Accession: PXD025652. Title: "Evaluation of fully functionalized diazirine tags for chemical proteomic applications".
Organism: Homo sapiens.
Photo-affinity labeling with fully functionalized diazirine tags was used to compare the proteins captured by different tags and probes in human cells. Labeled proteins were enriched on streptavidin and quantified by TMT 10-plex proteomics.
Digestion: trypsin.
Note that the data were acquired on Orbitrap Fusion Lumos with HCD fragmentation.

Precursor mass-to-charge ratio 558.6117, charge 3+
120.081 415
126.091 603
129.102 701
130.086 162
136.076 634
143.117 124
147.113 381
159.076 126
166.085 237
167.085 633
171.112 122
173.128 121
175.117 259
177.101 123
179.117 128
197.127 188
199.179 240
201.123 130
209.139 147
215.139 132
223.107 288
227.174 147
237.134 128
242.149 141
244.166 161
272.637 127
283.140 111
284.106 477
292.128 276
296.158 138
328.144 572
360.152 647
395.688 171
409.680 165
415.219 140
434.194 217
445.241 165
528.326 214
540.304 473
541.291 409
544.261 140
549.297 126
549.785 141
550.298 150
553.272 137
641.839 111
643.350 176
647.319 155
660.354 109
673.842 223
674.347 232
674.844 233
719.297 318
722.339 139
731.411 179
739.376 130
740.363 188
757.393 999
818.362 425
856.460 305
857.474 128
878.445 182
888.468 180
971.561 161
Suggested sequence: HW[Trp->Kynurenin]PFM[Oxidation]VVNDAGRPK 0.90
Formula: C75H112N22O20S
Mass error: -0.7 ppm
Matched intensity: 41%
Bonds covered: 8 of 13
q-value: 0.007
Stretches of unproven order: H1-W2, P3-M5, A10-R12
Matched peaks:
147.113 → y1
244.166 → y2
528.326 → y5
643.350 → y6
757.393 → y7
856.460 → y8
673.842 → y12++
328.144 → b2
719.297 → b5
360.152 → b5++
818.362 → b6
409.680 → b6++
129.102 → y1-H2O
130.086 → y1-NH3
739.376 → y7-H2O
740.363 → y7-NH3
120.081 → imm F
674.347 → y12++ M+1
674.844 → y12++ M+2